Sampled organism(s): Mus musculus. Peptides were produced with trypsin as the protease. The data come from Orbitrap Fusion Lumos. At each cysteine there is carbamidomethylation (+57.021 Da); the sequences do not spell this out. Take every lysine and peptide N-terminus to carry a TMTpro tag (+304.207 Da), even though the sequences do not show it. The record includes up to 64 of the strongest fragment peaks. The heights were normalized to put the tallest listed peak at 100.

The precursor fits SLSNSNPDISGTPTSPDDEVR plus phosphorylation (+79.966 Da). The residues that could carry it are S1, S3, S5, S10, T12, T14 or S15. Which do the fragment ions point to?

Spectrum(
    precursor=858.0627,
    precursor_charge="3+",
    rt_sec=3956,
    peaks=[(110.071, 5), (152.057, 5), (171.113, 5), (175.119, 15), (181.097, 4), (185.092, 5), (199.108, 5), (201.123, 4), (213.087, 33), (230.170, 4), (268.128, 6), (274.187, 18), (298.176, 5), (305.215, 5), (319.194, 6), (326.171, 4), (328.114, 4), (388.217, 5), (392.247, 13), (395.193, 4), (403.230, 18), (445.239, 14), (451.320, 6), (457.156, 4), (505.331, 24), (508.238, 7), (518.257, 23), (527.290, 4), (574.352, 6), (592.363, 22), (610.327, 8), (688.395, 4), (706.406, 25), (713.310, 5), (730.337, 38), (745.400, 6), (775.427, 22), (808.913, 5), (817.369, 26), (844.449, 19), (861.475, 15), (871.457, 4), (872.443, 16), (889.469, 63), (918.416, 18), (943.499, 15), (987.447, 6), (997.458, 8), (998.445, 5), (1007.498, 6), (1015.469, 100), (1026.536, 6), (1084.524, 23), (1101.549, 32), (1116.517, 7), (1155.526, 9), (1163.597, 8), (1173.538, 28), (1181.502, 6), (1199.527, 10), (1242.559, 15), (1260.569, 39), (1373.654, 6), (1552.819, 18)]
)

b3 at 592.363 and b4 at 706.406 will fit S5 but will not fit S3. S5 accounts for b2 at 505.331, b3 at 592.363 and b4 at 706.406, which S1 cannot do. The modification must be on S5, not on S10, to fit b8 at 1199.527, y12 at 1260.569 and y13 at 1373.654. Modification site S5, peptide SLSNS(+79.97)NPDISGTPTSPDDEVR.

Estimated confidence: confident, 99%
Explained peaks: 1015.469 -> y9, 889.469 -> b6-H3PO4, 1260.569 -> y12, 730.337 -> y6, 213.087 -> internal PD, 1101.549 -> b8-H3PO4, 1173.538 -> y11, 817.369 -> y7, 706.406 -> b4, 505.331 -> b2, 518.257 -> y4, 775.427 -> b5-H3PO4, 592.363 -> b3, 274.187 -> y2, 403.230 -> y3, 918.416 -> y8, 1242.559 -> y12-H2O, 175.119 -> y1, 392.247 -> b1, 1199.527 -> b8, 1155.526 -> y11-H2O, 997.458 -> y9-H2O, 1116.517 -> y10, 508.238 -> y9(2+), 1373.654 -> y13, 574.352 -> b3-H2O, 987.447 -> b6, 185.092 -> internal SP, 171.113 -> internal TP-CO, 998.445 -> y9-NH3, 199.108 -> internal TP, 305.215 -> whole tag, 713.310 -> y6-NH3, 326.171 -> internal PDI, 181.097 -> internal TP-H2O, 457.156 -> internal PDDE, 328.114 -> internal PDD, 201.123 -> internal LS, 688.395 -> b4-H2O